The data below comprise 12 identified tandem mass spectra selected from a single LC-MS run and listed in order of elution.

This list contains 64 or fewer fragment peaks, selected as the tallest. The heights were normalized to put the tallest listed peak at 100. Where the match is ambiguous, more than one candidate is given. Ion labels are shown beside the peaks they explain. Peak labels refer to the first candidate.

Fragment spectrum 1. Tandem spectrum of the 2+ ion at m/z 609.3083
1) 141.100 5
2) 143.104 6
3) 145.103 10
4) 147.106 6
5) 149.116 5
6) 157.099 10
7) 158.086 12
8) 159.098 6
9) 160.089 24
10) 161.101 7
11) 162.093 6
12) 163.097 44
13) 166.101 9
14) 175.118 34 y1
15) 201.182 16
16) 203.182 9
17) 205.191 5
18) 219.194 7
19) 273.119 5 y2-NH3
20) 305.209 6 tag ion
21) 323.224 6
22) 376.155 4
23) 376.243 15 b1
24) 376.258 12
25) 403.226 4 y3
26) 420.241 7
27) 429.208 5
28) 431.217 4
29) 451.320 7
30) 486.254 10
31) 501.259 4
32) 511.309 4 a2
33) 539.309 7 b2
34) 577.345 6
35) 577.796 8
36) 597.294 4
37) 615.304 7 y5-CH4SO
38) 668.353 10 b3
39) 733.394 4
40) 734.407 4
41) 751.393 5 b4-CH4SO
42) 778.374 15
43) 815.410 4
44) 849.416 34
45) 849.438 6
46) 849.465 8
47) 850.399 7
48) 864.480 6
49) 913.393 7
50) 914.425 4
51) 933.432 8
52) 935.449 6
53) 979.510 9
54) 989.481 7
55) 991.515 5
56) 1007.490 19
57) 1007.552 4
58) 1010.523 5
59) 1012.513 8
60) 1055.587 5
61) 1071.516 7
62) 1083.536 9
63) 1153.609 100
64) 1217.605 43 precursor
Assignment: [+304.2054]-AYEM[+15.9949]LDR 90%
Precursor mass error: -3.6 ppm
Explained intensity: 20%

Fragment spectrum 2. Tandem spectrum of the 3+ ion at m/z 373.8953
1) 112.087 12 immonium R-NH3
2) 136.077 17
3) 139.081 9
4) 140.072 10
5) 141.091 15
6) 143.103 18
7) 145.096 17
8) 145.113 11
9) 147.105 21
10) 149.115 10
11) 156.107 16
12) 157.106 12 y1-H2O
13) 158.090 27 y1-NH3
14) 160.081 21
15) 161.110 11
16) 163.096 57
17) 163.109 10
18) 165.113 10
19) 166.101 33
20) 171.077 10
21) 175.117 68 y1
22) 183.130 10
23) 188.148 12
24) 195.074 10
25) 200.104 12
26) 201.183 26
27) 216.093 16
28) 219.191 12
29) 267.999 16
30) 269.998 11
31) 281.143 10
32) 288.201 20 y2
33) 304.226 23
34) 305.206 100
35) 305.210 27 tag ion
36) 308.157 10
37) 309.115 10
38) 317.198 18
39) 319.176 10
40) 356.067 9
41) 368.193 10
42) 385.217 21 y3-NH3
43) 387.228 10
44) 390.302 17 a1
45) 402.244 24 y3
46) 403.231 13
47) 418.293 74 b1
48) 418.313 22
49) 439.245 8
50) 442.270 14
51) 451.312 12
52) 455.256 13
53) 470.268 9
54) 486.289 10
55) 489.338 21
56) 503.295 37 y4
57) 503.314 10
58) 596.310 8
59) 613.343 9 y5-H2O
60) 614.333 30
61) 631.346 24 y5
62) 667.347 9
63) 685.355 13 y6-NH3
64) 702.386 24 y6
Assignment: [+304.2054]-LAQTNLR 99%
Precursor mass error: -6.6 ppm
Explained intensity: 34%

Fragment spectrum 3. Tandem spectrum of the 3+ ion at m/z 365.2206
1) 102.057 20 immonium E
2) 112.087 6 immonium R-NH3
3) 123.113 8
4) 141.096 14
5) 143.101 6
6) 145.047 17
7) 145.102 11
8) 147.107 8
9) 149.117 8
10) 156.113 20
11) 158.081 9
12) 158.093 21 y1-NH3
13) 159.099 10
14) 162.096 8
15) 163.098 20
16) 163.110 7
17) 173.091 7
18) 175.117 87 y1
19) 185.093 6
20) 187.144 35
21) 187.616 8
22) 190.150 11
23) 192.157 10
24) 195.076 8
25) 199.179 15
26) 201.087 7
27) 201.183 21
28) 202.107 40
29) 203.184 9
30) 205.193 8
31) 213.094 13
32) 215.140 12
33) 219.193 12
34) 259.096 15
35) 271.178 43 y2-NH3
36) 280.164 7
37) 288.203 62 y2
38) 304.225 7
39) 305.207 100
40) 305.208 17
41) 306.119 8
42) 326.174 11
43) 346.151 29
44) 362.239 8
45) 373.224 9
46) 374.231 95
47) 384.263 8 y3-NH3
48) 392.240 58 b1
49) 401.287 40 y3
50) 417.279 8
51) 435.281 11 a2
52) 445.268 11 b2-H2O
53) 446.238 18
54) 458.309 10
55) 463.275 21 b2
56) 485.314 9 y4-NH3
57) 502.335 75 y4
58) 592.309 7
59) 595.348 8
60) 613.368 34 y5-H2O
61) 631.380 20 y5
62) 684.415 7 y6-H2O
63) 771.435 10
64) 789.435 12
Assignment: [+304.2054]-SAETLLR 99%
Precursor mass error: -4.2 ppm
Explained intensity: 42%

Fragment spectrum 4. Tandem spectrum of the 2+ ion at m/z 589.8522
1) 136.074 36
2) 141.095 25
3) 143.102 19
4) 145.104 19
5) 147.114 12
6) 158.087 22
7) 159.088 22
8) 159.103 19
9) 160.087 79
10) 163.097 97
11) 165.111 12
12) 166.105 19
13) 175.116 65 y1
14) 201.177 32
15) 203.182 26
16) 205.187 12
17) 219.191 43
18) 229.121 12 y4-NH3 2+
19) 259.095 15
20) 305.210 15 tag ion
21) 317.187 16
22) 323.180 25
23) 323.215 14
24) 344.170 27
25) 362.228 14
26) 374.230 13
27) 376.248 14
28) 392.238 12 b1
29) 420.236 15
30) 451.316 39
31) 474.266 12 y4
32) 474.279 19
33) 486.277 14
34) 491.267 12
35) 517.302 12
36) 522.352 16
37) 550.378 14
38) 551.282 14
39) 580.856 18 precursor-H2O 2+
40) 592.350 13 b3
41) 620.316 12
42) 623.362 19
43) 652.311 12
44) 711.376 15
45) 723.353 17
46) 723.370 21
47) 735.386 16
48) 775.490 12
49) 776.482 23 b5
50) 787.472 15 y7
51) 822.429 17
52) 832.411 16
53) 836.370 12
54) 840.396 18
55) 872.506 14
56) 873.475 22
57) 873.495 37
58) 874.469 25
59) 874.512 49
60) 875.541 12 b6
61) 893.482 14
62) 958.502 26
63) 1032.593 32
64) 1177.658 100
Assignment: [+304.2054]-SSIIAVER 90%
Precursor mass error: -6.4 ppm
Explained intensity: 13%

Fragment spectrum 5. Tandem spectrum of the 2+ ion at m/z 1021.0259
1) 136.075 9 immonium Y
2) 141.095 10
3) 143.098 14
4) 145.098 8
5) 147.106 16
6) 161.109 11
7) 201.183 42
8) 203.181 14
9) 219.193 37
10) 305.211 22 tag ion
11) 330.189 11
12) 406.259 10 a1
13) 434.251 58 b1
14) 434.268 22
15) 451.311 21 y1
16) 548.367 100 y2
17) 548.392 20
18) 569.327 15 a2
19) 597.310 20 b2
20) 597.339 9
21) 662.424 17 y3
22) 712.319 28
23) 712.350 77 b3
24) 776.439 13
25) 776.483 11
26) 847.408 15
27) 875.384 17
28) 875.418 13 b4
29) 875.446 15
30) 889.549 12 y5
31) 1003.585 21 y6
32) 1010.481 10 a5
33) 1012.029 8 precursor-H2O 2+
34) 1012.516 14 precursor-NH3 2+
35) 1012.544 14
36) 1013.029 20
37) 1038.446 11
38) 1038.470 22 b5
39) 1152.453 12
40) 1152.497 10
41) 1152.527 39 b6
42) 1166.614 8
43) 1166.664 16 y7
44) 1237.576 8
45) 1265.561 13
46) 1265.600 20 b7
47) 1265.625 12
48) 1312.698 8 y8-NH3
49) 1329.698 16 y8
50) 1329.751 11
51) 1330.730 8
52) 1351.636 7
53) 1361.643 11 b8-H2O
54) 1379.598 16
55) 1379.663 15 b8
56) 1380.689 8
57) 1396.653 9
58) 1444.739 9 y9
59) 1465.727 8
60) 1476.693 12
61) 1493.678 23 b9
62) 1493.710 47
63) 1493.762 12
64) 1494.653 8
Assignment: [+304.2054]-EYDYYNLNNPK[+304.2054] 99%
Precursor mass error: -2.0 ppm
Explained intensity: 52%

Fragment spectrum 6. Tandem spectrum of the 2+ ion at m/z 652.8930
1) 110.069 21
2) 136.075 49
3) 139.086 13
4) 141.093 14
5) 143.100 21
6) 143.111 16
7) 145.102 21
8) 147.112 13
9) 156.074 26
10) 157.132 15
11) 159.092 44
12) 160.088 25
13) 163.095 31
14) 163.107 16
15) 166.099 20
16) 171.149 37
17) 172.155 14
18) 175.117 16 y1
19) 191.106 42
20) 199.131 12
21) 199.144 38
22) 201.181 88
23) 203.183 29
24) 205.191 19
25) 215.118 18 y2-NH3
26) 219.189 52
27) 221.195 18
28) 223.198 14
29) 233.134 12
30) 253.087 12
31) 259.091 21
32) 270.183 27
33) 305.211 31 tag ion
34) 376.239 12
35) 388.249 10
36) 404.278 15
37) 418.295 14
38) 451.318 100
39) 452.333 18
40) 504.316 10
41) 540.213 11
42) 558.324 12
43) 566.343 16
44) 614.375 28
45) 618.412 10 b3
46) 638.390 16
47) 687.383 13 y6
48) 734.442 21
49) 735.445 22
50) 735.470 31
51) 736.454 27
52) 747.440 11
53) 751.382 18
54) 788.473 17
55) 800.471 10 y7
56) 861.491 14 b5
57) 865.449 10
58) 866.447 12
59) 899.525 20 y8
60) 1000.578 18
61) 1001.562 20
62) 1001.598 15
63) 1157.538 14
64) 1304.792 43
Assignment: [+304.2054]-TVIENVIGR 90%
Precursor mass error: -4.0 ppm
Explained intensity: 9%

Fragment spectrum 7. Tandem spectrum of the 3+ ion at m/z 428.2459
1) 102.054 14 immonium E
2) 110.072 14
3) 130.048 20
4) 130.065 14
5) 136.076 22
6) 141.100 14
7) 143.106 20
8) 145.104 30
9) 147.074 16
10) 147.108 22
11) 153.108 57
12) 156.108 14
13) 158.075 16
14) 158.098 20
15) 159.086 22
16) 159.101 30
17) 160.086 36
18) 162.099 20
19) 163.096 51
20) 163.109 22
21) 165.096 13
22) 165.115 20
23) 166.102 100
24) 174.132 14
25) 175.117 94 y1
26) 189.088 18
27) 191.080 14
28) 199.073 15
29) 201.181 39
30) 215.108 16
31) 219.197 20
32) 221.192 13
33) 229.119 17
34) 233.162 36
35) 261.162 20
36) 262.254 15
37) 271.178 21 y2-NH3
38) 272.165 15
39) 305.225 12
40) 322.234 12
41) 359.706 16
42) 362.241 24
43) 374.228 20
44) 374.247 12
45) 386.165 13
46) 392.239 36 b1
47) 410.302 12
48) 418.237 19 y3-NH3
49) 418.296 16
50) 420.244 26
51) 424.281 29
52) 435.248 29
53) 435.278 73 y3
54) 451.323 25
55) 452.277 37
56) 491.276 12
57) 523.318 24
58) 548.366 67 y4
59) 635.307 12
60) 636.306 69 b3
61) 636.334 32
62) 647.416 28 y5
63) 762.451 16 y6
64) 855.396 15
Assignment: [+304.2054]-SEDVIFLR 99%
Precursor mass error: -6.0 ppm
Explained intensity: 26%

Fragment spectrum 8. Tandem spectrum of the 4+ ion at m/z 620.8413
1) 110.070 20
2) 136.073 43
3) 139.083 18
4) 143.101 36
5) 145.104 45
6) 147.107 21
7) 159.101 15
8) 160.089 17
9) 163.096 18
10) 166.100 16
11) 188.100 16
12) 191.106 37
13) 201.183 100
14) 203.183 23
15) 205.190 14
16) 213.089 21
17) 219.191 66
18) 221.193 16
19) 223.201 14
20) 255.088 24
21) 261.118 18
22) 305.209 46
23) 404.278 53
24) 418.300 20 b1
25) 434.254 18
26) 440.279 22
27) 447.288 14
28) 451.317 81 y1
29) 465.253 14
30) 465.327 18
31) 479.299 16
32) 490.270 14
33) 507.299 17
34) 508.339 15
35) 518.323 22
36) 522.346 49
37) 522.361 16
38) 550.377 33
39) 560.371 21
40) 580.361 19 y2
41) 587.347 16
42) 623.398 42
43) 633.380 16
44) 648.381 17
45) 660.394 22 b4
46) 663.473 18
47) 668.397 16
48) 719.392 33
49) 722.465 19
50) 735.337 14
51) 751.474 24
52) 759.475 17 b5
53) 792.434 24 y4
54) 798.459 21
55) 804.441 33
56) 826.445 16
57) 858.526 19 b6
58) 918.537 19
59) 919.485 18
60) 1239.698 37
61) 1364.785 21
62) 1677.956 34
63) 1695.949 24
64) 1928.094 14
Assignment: [+304.2054]-LGANVVVATPEGFEPDEK[+304.2054] 90%
Precursor mass error: -2.4 ppm
Explained intensity: 12%

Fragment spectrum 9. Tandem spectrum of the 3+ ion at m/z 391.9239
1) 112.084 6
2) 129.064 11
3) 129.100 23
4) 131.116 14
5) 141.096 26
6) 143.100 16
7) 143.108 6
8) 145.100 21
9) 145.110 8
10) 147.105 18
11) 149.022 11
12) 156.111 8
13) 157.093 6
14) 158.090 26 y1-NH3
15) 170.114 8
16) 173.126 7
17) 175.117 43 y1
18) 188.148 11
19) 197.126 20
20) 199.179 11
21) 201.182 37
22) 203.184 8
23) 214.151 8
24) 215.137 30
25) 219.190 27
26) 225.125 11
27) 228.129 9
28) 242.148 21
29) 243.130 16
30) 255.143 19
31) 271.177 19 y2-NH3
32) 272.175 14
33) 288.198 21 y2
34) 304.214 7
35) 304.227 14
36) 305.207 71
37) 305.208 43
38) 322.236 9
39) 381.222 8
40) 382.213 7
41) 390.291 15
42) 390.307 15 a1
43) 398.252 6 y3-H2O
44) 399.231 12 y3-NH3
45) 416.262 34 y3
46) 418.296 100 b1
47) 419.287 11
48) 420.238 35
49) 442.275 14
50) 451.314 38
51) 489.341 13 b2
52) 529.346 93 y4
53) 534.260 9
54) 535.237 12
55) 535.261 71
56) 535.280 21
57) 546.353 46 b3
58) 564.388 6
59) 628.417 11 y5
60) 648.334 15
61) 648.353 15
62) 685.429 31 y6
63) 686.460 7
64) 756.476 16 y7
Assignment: [+304.2054]-LAGVLQIR 99%
Precursor mass error: -4.2 ppm
Explained intensity: 36%

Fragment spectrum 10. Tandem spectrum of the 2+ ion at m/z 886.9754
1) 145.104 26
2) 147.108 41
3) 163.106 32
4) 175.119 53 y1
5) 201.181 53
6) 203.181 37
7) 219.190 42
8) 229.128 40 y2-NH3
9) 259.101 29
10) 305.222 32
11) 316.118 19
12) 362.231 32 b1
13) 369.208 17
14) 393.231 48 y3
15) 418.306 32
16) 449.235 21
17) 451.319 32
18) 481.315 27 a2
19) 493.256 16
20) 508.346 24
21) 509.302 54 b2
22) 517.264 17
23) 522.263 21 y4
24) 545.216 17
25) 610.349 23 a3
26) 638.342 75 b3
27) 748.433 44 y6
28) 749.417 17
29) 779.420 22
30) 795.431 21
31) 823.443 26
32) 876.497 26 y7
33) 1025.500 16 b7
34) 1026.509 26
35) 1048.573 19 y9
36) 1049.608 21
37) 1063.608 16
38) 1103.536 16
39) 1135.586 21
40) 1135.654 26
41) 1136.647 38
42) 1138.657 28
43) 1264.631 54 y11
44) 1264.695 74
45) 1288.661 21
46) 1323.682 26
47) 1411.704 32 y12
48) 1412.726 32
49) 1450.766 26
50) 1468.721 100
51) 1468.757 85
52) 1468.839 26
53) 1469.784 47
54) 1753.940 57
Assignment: [+304.2054]-GFESTAQLIEFAR 99%
Precursor mass error: -2.8 ppm
Explained intensity: 31%

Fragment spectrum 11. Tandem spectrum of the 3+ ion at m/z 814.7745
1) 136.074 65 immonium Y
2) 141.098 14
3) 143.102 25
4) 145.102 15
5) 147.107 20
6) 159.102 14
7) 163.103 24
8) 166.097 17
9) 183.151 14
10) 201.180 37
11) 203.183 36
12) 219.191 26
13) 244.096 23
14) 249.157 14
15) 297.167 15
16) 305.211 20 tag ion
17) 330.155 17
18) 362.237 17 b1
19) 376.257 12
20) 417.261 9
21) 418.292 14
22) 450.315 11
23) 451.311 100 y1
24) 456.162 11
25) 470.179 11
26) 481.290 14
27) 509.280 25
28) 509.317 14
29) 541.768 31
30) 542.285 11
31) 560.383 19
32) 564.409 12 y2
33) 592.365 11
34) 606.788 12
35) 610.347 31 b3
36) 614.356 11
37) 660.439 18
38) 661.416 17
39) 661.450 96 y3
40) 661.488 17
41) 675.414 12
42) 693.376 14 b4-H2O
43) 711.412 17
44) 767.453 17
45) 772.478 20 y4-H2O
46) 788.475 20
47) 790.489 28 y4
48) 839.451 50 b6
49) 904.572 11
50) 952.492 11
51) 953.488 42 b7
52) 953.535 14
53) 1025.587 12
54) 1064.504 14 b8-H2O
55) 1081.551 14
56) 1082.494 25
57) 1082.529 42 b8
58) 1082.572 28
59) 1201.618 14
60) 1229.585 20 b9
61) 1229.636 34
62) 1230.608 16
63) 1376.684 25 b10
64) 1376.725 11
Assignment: [+304.2054]-GFTTGANEFFYLEPIK[+304.2054] 99%
Precursor mass error: -3.1 ppm
Explained intensity: 42%

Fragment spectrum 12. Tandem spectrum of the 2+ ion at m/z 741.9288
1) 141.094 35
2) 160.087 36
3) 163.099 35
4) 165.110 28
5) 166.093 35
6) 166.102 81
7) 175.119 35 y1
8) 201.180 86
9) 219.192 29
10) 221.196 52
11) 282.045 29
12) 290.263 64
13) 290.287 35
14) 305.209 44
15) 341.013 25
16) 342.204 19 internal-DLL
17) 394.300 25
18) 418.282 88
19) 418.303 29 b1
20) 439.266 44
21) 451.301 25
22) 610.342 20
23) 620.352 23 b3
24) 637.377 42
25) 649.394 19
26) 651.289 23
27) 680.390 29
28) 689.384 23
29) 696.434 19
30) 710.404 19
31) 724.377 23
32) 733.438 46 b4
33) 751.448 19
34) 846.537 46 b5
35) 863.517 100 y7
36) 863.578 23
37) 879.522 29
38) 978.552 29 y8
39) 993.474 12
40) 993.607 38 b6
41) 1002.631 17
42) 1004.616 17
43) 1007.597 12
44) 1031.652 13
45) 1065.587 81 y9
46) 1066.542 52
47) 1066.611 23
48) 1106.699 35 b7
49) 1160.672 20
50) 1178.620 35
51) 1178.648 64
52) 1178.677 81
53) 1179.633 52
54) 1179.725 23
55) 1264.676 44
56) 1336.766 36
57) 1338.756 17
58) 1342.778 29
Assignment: [+304.2054]-LSDLLFIMAR 99%
Precursor mass error: -10.3 ppm
Explained intensity: 23%

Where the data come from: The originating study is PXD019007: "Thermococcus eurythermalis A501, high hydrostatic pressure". The sample under study is from Thermococcus eurythermalis. Sample details: strain: A501; material: cells; medium: Thermococcales rich medium; genome: CP008887-CP008888. The digesting enzyme was trypsin. The measurements were made on TripleTOF 5600.